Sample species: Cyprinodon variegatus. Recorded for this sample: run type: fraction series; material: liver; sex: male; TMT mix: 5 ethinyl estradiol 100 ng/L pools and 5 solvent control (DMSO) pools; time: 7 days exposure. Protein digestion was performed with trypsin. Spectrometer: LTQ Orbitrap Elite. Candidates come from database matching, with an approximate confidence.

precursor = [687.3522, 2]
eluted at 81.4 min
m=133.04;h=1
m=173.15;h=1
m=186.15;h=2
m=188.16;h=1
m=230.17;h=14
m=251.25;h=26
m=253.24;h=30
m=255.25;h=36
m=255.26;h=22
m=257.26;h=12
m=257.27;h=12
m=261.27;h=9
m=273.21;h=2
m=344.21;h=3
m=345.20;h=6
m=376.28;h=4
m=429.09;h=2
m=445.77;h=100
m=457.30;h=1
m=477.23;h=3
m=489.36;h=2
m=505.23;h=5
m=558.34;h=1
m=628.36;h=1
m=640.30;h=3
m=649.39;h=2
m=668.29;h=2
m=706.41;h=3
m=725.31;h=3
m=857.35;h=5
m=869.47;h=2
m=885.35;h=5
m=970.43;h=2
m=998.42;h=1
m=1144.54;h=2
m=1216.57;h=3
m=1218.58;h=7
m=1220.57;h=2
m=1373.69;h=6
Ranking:
- [TMT6plex]-DC[Carbamidomethyl]YGC[Carbamidomethyl]LK[TMT6plex] | 0.90
Modifications: a TMT 6/10/11-plex tag on the N-terminus, carbamidomethylation on C2, carbamidomethylation on C5 and a TMT 6/10/11-plex tag on K7 | Formula: C53[13C]8H98N12[15N]2O17S2 | Calculated monoisotopic mass: 1372.6885 Da | Precursor error: +1.0 ppm | Matched intensity: 18% | Bonds covered: 6 of 6 | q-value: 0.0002 | Precursor neutral mass: 1372.690 Da
Fragment assignments: 133.04 = imm(C(cam)); 230.17 = whole tag; 345.20 = b1; 376.28 = y1; 477.23 = a2; 489.36 = y2; 505.23 = b2; 640.30 = a3; 649.39 = y3; 668.29 = b3; 706.41 = y4; 725.31 = b4; 857.35 = a5; 869.47 = y5; 885.35 = b5; 970.43 = a6; 998.42 = b6